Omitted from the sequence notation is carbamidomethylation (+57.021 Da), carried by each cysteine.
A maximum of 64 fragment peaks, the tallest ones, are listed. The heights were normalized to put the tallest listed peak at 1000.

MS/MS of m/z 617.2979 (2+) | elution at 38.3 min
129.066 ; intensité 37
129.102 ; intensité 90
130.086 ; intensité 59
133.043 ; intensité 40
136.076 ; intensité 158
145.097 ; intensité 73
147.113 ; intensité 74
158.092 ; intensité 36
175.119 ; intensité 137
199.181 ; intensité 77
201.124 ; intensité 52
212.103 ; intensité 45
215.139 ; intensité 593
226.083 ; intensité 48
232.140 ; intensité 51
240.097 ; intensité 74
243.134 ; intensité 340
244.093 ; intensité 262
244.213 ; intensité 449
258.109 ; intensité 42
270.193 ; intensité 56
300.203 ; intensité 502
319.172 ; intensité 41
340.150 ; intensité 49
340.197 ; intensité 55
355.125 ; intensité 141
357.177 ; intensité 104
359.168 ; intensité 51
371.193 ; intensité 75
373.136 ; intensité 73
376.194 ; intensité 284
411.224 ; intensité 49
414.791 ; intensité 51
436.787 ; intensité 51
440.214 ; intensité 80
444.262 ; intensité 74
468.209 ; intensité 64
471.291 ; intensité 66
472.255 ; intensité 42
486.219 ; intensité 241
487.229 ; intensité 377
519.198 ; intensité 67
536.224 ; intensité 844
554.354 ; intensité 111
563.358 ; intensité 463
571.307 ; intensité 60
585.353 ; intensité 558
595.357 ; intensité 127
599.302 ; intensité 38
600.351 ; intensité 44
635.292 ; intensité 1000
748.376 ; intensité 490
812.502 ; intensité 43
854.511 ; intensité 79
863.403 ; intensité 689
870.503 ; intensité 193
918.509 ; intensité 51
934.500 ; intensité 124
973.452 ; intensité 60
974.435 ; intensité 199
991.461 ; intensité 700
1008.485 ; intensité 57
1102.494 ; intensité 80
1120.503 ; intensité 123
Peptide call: LEQDIVCGSGR
Certainty: firm
Modifications: only the fixed ones
Formula: C49H84N16O19S
Mass error: -0.6 ppm
Share of listed intensity explained: 64%
Backbone bonds with an ion: 10 of 10
Precursor neutral mass: 1232.581 Da
Marked peaks: 133.043 imm(C(cam)); 158.092 y1-NH3; 175.119 y1; 215.139 a2; 232.140 y2; 240.097 int. EQ-H2O; 243.134 b2; 244.093 int. QD; 258.109 int. EQ; 319.172 y3; 355.125 int. EQD-H2O; 357.177 int. QDI; 359.168 y4-NH3; 371.193 b3; 373.136 int. EQD; 376.194 y4; 468.209 b4-H2O; 486.219 b4; 487.229 y9-H2O^2+; 519.198 y5-NH3; 536.224 y5; 571.307 a5; 599.302 b5; 635.292 y6; 748.376 y7; 863.403 y8; 973.452 y9-H2O; 974.435 y9-NH3; 991.461 y9; 1102.494 y10-H2O; 1120.503 y10

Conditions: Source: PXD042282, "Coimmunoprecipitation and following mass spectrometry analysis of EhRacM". Species: Entamoeba histolytica HM-1:IMSS. Enzymatic digestion was performed using trypsin. For these measurements the instrument was Orbitrap Fusion Lumos.